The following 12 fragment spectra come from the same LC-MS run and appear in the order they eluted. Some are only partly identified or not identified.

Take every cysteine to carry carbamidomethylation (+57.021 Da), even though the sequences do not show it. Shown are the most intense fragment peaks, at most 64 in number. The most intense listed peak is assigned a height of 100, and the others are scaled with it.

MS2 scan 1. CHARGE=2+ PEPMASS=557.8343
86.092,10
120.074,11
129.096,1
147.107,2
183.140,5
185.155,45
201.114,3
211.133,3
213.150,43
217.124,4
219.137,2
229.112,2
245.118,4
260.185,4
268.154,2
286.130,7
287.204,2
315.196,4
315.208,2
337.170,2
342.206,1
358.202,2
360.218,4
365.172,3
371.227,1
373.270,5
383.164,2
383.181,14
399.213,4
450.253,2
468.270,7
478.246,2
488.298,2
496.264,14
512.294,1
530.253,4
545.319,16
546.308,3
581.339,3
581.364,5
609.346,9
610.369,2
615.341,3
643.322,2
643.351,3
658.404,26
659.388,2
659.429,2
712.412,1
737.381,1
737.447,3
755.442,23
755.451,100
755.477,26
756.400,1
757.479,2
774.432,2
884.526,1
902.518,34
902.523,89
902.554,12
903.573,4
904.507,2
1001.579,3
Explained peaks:
  545.319 y5
  658.404 y6 +L
  755.477 y7 +P
  902.523 y8 +F
  737.447 y7-18
  884.526 y8-18
Peptide call: LVFPLGDLLK
P(correct): 90%
Formula: C55H91N11O13
Calculated mass: 1113.6798 Da
Bond coverage: 4 of 9
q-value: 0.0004
Residues whose order the peaks leave open: L1-V2, G6-K10

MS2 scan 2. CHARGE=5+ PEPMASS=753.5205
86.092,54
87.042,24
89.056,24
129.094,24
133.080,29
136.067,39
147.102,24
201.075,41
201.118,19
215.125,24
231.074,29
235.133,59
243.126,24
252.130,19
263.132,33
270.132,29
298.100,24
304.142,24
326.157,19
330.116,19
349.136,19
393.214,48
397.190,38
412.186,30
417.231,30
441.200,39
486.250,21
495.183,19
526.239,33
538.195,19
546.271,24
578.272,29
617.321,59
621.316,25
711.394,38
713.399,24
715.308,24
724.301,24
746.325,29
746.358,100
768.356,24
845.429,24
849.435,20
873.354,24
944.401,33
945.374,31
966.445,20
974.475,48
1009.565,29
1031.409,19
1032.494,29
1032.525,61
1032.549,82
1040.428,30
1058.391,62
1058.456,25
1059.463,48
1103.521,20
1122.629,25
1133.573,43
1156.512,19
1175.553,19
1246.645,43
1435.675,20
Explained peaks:
  617.321 y5
  746.358 y6 +E
  845.429 y7 +V
  974.475 y8 +E
  1103.521 y9 +E
  944.401 b10
  1058.456 b11 +N
  252.130 b3-18
  1040.428 b11-18
Peptide call: APTAENSASDNPLADEPDLDYANMSAEEVEAEIER
P(correct): 60%
Other possibilities: something else - 40%

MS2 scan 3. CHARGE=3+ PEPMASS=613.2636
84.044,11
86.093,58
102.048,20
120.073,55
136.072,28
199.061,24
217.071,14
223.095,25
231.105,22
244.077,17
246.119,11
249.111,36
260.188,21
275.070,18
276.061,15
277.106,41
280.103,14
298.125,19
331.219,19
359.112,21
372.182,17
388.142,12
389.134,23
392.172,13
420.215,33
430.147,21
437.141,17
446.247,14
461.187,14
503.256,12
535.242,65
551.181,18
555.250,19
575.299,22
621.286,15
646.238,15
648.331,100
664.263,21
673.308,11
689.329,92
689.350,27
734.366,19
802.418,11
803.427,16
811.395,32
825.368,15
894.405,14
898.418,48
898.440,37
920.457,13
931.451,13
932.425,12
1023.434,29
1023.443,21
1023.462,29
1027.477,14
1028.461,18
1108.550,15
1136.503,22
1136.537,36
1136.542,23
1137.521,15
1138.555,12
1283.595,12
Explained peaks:
  648.331 y5
  811.395 y6 +Y
  898.440 y7 +S
  1027.477 y8 +E
  84.044 imm E-18
  86.093 imm L/I
Peptide call: EFINCFESYLDCIK
P(correct): 90%
Formula: C82H120N18O26S2
Calculated mass: 1836.8063 Da
Bond coverage: 4 of 13
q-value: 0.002
Residues whose order the peaks leave open: E1-F6, L10-K14

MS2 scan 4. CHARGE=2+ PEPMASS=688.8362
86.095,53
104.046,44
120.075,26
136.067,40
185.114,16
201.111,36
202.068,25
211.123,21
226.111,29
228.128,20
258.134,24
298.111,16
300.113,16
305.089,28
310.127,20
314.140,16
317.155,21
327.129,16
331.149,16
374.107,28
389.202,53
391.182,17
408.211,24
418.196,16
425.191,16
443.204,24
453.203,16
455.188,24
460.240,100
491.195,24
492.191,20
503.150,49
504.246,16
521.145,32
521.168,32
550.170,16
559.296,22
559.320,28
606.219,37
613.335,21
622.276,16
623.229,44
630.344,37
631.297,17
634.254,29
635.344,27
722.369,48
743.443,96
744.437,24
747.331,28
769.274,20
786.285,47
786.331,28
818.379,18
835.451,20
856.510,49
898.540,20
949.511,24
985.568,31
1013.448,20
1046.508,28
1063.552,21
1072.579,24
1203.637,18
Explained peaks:
  559.320 y5
  743.443 y7 +IA
  856.510 y8 +I
  985.568 y9 +E
  1072.579 y10 +S
  1203.637 y11 +M
  521.168 b4
  634.254 b5 +I
  747.331 b6 +I
  818.379 b7 +A
  613.335 y6-17
  86.095 imm L/I
Peptide call: [Acetyl]-MMSEIIAVANQK
P(correct): 99%
Formula: C58H101N15O19S2
Calculated mass: 1375.6840 Da
Bond coverage: 7 of 11
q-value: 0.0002
Residues whose order the peaks leave open: V8-K12

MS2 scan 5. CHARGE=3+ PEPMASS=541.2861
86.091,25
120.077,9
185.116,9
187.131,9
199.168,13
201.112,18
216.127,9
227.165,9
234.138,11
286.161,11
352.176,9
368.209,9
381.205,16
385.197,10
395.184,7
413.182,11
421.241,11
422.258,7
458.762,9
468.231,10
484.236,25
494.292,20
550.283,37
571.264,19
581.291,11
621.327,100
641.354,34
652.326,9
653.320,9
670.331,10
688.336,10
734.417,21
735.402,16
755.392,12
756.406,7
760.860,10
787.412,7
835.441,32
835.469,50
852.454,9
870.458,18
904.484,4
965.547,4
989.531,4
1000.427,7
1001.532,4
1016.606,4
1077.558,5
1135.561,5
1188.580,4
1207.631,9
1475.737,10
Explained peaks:
  550.283 y4
  621.327 y5 +A
  734.417 y6 +I
  835.469 y7 +T
  688.336 b7
  787.412 b8 +V
  1001.532 b10 +TI
  458.762 y8-18^2+
  484.236 b5-18
  571.264 b6-18
  670.331 b7-18
  870.458 b9-18
  120.077 imm F
Peptide call: ETSLASVVTIAEVFR
P(correct): 60%
Other possibilities: something else - 40%

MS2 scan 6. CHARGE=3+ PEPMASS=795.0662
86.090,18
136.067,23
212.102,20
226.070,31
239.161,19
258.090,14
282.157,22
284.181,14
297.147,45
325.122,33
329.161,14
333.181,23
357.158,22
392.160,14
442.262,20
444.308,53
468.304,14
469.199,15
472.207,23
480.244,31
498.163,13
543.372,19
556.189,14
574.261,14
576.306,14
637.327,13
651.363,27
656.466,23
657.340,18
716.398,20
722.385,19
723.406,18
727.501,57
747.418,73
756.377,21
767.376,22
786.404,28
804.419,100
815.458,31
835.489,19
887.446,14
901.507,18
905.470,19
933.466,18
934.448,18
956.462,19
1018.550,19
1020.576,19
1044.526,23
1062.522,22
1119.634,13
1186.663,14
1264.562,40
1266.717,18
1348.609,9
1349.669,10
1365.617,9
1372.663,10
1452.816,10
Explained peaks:
  333.181 y3 +GTR
  480.244 y4 +F
  747.418 y7 +PGI
  804.419 y8 +G
  933.466 y9 +E
  1062.522 y10 +E
  1264.562 y12 +SD
  1365.617 y13 +T
  905.470 b8
  1018.550 b9 +L
  1119.634 b10 +T
  576.306 y5-17
  786.404 y8-18
  1044.526 y10-18
  1348.609 y13-17
  887.446 b8-18
Peptide call: TPFM[Oxidation]LSVLLTSDEEGPGIFGTR
P(correct): 90%
Formula: C106H167N25O35S
Calculated mass: 2382.1777 Da
Bond coverage: 9 of 21
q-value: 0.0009
Residues whose order the peaks leave open: T1-L8, S11-D12, P16-I18, G20-R22

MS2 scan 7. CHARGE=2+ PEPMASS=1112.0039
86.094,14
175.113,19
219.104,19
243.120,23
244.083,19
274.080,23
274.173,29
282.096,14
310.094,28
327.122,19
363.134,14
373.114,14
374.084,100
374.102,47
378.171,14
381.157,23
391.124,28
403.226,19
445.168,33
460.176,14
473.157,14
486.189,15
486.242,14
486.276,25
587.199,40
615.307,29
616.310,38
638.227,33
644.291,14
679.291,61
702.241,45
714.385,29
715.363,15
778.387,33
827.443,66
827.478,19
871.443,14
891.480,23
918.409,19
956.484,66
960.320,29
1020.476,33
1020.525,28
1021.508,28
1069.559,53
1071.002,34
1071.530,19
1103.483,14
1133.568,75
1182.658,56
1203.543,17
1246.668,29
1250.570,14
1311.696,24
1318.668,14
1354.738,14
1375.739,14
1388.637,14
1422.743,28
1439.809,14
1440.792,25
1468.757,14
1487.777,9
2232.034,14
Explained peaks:
  403.226 y3 +EVR
  778.387 y6 +VEM[Oxidation]
  1133.568 y9 +LEL
  1246.668 y10 +L
  1375.739 y11 +E
  391.124 b3 +QDM[Oxidation]
  1203.543 b10
  615.307 y5-64
  373.114 b3-18
  374.102 b3-17
  702.241 b6-18
  960.320 b8-17
  363.134 a3
  1103.483 p-17^2+
  86.094 imm L/I
Peptide call: QDM[Oxidation]VDDQELLELVEM[Oxidation]EVR
P(correct): 90%
Formula: C91H151N23O37S2
Calculated mass: 2222.0083 Da
Bond coverage: 7 of 17
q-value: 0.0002
Residues whose order the peaks leave open: Q1-M3, V4-Q7, E11-L12, V13-M15, E16-R18

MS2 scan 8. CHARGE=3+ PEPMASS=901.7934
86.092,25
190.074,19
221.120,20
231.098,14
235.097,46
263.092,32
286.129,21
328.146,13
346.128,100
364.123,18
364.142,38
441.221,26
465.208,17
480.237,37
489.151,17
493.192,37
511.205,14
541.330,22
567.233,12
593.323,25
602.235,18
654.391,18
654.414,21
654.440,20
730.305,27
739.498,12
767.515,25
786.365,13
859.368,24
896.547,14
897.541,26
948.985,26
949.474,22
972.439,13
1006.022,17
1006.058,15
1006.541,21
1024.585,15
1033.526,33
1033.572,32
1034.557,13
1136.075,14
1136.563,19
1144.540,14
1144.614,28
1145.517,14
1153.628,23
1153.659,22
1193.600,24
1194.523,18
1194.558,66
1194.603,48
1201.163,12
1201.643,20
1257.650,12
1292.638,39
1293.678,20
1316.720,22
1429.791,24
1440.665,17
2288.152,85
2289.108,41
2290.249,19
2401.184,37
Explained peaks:
  654.440 b6
  767.515 b7 +L
  896.547 b8 +E
  1153.659 b10 +QE
  1316.720 b11 +Y
  1429.791 b12 +L
  948.985 b16^2+
  2288.152 b19 +LYD
  1257.650 b21^2+ +LL
  1136.075 b19-17^2+
Peptide call: RLSALLLEQEYLEHSNLYDLLNG
P(correct): 90%
Formula: C121H191N31O39
Calculated mass: 2702.3915 Da
Bond coverage: 9 of 22
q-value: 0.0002
Residues whose order the peaks leave open: R1-L6, Q9-E10, E13-N16, L17-D19, N22-G23

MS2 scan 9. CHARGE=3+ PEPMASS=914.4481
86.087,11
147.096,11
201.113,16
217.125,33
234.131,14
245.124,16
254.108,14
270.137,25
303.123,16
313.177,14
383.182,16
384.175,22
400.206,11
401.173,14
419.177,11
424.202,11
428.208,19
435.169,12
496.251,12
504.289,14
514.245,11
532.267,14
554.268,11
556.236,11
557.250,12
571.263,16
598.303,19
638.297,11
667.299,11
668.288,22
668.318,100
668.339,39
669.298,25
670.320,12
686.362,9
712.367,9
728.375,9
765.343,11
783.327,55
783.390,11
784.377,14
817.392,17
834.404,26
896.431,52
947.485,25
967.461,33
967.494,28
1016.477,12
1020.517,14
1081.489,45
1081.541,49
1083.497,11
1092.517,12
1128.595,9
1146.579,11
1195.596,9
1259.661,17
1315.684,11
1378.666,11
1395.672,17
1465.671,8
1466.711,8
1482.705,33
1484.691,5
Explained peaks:
  571.263 y5
  668.318 y6 +P
  896.431 y8 +LD
  967.461 y9 +A
  1395.672 y13
  1482.705 y14 +S
  834.404 b8
  947.485 b9 +I
  1146.579 b11 +AQ
  1259.661 b12 +I
  765.343 y7-18
  1465.671 y14-17
Peptide call: MLSSLSSQIAQISNSLNALDPSSYSK
P(correct): 90%
Formula: C116H193N31O43S
Calculated mass: 2740.3589 Da
Bond coverage: 9 of 25
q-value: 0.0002
Residues whose order the peaks leave open: M1-Q8, A10-Q11, N14-N17, L19-D20, S22-K26

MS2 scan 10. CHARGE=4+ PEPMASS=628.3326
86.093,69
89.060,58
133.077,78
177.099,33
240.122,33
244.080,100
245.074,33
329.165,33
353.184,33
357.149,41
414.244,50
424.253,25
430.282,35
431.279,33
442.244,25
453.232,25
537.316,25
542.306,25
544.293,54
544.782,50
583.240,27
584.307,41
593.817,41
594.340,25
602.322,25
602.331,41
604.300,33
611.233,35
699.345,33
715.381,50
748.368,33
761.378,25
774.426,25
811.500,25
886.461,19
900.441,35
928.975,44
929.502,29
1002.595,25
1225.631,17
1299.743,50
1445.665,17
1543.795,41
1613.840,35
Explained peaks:
  430.282 y3 +VRR
  602.331 y5 +GD
  544.293 y10^2+
  593.817 y11^2+ +V
  1299.743 y12 +L
  1613.840 y15 +ANE
  928.975 y17^2+ +NE
  699.345 y6-18
  900.441 y8-17
  424.253 b5-18
  86.093 imm L/I
Peptide call: LGSAILVNEANELVGILSDGDVRR
P(correct): 90%
Formula: C107H184N32O37
Calculated mass: 2509.3500 Da
Bond coverage: 7 of 23
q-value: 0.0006
Residues whose order the peaks leave open: L1-V7, N8-E9, A10-E12, G15-D19, G20-D21, V22-R24

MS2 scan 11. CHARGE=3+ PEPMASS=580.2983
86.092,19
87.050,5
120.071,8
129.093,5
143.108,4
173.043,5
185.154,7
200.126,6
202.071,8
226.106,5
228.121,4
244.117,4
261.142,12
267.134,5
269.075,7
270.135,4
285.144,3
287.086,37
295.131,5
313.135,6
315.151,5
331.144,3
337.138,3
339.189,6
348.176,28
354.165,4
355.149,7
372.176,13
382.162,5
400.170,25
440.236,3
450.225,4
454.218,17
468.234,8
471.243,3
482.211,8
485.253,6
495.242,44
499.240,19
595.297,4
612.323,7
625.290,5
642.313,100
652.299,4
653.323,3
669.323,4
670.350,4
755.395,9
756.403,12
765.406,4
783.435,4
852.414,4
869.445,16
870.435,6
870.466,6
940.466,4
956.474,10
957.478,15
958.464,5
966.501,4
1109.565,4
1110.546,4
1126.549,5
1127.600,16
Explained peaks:
  756.403 y6
  870.435 y7 +N
  957.478 y8 +S
  612.323 b6
  625.290 y5-18
  852.414 y7-18
  1109.565 y10-18
  1110.546 y10-17
  765.406 b8-17
  966.501 b10-17
Peptide call: DGNLVIGLSNIFFSDK
P(correct): 75%
Other possibilities: DGNLVIGLSNIFFSNK with an M+1 precursor - 15%

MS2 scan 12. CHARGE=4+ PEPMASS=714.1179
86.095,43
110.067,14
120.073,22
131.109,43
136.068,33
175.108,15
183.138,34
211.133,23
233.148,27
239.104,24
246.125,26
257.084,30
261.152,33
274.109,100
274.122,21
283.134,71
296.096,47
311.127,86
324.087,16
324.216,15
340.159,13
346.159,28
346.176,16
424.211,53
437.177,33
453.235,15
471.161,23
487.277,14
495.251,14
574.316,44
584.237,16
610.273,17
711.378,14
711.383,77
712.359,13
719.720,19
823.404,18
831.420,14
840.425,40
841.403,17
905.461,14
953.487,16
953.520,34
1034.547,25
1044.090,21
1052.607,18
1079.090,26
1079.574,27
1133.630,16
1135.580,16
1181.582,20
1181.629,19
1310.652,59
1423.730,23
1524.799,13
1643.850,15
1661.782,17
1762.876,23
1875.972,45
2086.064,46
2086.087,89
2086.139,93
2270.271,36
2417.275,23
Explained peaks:
  574.316 y5
  711.383 y6 +H
  840.425 y7 +E
  953.520 y8 +L
  1181.629 y10 +EV
  1310.652 y11 +E
  1423.730 y12 +I
  1524.799 y13 +T
  831.420 y14^2+ +H
  1762.876 y15 +T
  1875.972 y16 +L
  2086.139 y18 +PI
  1079.090 y19^2+ +A
  719.720 y19^3+
  2270.271 y20 +L
  2417.275 y21 +F
  274.122 b2 +LC
  437.177 b3 +Y
  823.404 y7-17
  1643.850 y14-18
  1034.547 y18-18^2+
  246.125 a2
  340.159 int THT
  86.095 imm L/I
Peptide call: LCYFLAPILTHTIEEVLEHSQALR
P(correct): 99%
Formula: C130H205N33O37S
Calculated mass: 2852.4895 Da
Bond coverage: 16 of 23
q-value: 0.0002
Residues whose order the peaks leave open: L1-C2, P7-I8, E15-V16, S20-R24

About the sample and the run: Enzyme used for proteolysis: trypsin.